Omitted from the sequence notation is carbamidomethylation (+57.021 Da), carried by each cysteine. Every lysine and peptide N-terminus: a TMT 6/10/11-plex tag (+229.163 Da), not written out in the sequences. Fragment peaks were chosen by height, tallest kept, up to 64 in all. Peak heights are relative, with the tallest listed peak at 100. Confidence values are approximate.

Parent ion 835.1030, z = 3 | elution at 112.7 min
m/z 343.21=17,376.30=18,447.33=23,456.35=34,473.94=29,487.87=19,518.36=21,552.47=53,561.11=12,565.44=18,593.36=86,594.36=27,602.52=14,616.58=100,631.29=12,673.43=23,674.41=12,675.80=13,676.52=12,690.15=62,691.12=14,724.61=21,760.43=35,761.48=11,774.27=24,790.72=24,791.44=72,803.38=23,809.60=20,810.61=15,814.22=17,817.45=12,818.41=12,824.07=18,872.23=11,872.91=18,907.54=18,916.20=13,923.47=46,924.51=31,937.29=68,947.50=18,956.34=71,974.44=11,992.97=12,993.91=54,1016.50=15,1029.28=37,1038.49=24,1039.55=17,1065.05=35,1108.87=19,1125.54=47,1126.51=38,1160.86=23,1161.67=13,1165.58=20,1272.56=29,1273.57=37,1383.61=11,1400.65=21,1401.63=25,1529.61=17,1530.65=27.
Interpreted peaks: 673.43 y6 | 760.43 y7 | 923.47 y8 | 1038.49 y9 | 1125.54 y10 | 1272.56 y11 | 1400.65 y12 | 1529.61 y13 | 956.34 y16²⁺ | 343.21 b1 | 456.35 b2 | 593.36 b3 | 974.44 b6 | 487.87 b6²⁺ | 552.47 b7²⁺ | 690.15 b9²⁺ | 872.91 b12²⁺ | 916.20 b13²⁺ | 1108.87 b17²⁺ | 1165.58 b18²⁺ | 1383.61 y12-NH3 | 724.61 b10-H2O²⁺ | 565.44 a3 | 594.36 b3 iso1 | 674.41 y6 iso1 | 761.48 y7 iso1 | 924.51 y8 iso1 | 1039.55 y9 iso1 | 1126.51 y10 iso1
Proposed sequence: LLHPFHEQFSDYSGSQILR (confidence 99%)
PTMs: only the fixed ones
Chemical formula: C112[13C]4H172N29[15N]O32
Precursor mass error: +0.5 ppm
Share of listed intensity explained: 49%
Bonds covered: 13 of 18
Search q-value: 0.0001
Source protein: Midasin (MDN1, Q9NU22)
Residues: 5434-5452
Protein's organism: Homo sapiens
Residues the ladder does not order: P4-H6, G14-I17

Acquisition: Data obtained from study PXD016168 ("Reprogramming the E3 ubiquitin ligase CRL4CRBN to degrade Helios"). organism=Homo sapiens. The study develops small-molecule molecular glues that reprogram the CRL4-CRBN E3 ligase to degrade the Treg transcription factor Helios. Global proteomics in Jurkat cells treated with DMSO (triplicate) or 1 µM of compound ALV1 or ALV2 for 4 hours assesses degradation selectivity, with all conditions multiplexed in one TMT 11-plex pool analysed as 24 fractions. Experimental condition: run type: fraction series; strain: Jurkat; material: cells; health: T-cell acute lymphoblastic leukemia cell line; time: 4 hours; tmt channels: vehicle (DMSO) x3, ALV1 1 µM, ALV2 1 µM; fraction: 6. Protease used: trypsin. Note that the data were acquired on Orbitrap Fusion Lumos with CID fragmentation. Fragments were measured at unit resolution, so match them within 0.5 m/z.